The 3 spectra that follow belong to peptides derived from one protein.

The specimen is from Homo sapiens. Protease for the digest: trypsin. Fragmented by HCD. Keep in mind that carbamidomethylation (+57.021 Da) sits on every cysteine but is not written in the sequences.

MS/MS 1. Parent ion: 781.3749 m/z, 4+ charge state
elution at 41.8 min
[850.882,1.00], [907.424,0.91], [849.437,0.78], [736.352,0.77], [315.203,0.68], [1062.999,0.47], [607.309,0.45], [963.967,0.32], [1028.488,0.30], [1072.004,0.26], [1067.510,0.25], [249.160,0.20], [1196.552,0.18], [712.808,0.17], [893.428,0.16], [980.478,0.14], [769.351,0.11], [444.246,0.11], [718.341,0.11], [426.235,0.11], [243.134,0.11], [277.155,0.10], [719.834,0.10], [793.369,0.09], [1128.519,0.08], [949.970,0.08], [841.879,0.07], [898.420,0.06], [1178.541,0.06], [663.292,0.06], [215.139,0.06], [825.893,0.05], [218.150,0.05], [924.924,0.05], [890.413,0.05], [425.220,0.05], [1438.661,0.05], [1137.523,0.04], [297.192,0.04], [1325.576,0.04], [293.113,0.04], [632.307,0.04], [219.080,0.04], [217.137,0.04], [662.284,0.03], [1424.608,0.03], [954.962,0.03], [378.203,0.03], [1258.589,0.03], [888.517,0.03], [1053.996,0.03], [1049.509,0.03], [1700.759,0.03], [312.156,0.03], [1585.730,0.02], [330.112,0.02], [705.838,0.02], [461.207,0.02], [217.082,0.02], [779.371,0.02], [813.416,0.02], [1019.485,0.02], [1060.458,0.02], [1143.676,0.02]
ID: YLTSEAEEHHQLFDLIESMLEYEPAK [0.99]
Labelled peaks: internal-LT = 215.139, internal-SE = 217.082, y2 = 218.150, internal-SM = 219.080, internal-IE = 243.134, a2 = 249.160, b2 = 277.155, internal-EY = 293.113, y3-H2O = 297.192, y3 = 315.203, b3 = 378.203, y7²⁺ = 425.220, y4-H2O = 426.235, y4 = 444.246, internal-IESM = 461.207, y5 = 607.309, b11²⁺ = 663.292, y6-H2O = 718.341, b12²⁺ = 719.834, y6 = 736.352, b13²⁺ = 793.369, b14-H2O²⁺ = 841.879, y7 = 849.437, b14²⁺ = 850.882, b15-H2O²⁺ = 898.420, b15²⁺ = 907.424, b16-H2O²⁺ = 954.962, b16²⁺ = 963.967, y8 = 980.478, b17-H2O²⁺ = 1019.485, b17²⁺ = 1028.488, b9 = 1060.458, b18-H2O²⁺ = 1062.999, y9 = 1067.510, b18²⁺ = 1072.004, b19-H2O²⁺ = 1128.519, b19²⁺ = 1137.523, y10-H2O = 1178.541, y10 = 1196.552, b21²⁺ = 1258.589, b11 = 1325.576, b12 = 1438.661, b13 = 1585.730, b14 = 1700.759

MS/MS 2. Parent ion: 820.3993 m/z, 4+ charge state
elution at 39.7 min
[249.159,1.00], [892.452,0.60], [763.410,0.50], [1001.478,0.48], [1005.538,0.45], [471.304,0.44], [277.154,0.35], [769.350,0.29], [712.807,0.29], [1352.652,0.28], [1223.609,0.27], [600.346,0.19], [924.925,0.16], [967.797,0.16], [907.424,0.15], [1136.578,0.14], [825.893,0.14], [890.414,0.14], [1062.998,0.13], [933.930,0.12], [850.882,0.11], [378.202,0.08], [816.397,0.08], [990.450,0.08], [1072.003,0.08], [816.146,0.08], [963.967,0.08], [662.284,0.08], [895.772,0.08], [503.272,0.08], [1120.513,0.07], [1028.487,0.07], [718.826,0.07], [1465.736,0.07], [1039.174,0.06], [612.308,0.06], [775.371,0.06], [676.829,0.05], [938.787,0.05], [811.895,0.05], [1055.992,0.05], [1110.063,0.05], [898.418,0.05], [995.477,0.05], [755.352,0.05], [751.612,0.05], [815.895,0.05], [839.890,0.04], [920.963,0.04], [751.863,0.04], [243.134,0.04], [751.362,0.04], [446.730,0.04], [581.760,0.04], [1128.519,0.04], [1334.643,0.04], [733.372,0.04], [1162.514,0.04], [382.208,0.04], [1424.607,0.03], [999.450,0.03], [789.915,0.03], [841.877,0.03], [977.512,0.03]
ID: YLTSEAEEHHQLFDLIESMLEYEPAKR [0.99]
Labelled peaks: internal-IE = 243.134, a2 = 249.159, b2 = 277.154, b3 = 378.202, y6²⁺ = 382.208, y7²⁺ = 446.730, y4 = 471.304, y8²⁺ = 503.272, y5 = 600.346, y10²⁺ = 612.308, y11²⁺ = 676.829, y12²⁺ = 733.372, y25⁴⁺ = 751.362, y25⁴⁺ isotope = 751.612, y25⁴⁺ 2nd isotope = 751.863, y6 = 763.410, y13²⁺ = 789.915, prec-H2O⁴⁺ = 815.895, prec-NH3⁴⁺ = 816.146, prec-NH3⁴⁺ isotope = 816.397, b14-H2O²⁺ = 841.877, b14²⁺ = 850.882, y7 = 892.452, y22³⁺ = 895.772, b15-H2O²⁺ = 898.418, b15²⁺ = 907.424, y15²⁺ = 920.963, y23³⁺ = 938.787, b16²⁺ = 963.967, y24³⁺ = 967.797, y16²⁺ = 977.512, y25³⁺ = 1001.478, y8 = 1005.538, b17²⁺ = 1028.487, y26³⁺ = 1039.174, b18-H2O²⁺ = 1062.998, b18²⁺ = 1072.003, y18²⁺ = 1110.063, b19-H2O²⁺ = 1128.519, y9 = 1136.578, y10 = 1223.609, y11-H2O = 1334.643, y11 = 1352.652, y12 = 1465.736

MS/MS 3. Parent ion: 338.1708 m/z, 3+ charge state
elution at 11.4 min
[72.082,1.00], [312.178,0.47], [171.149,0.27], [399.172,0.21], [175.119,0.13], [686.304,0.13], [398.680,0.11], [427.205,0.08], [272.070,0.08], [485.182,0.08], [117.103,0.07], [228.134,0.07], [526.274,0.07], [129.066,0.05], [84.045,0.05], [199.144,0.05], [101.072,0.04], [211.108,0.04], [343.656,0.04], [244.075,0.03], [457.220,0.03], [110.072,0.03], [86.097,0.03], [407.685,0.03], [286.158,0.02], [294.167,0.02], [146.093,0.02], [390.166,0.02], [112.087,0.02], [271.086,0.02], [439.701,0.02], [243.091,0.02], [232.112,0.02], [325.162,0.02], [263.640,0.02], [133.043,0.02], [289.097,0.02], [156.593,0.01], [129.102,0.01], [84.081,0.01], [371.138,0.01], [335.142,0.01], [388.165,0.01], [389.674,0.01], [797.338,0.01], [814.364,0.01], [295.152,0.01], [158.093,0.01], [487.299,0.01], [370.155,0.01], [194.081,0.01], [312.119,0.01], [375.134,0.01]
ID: VVQCVDHR [0.99]
Labelled peaks: imm V = 72.082, imm Q-NH3 = 84.045, imm Q = 101.072, imm H = 110.072, imm R-NH3 = 112.087, imm C(cam) = 133.043, y2²⁺ = 156.593, y1-NH3 = 158.093, a2 = 171.149, y1 = 175.119, b2 = 199.144, internal-VQ = 228.134, y4²⁺ = 263.640, internal-QC = 289.097, y2-H2O = 294.167, y2-NH3 = 295.152, y2 = 312.178, y5-NH3²⁺ = 335.142, y5²⁺ = 343.656, internal-CVD = 375.134, internal-VQC = 388.165, y6-H2O²⁺ = 398.680, y6-NH3²⁺ = 399.172, y6²⁺ = 407.685, y3 = 427.205, y7²⁺ = 457.220, y4 = 526.274, y5 = 686.304, y6-NH3 = 797.338, y6 = 814.364

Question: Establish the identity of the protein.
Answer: Dual specificity protein kinase CLK2 (CLK2, P49760).

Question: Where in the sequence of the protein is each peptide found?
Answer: VVQCVDHR (177-184), YLTSEAEEHHQLFDLIESMLEYEPAK (441-466), YLTSEAEEHHQLFDLIESMLEYEPAKR (441-467).

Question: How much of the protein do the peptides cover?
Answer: covered=35; length=499 residues; coverage=7%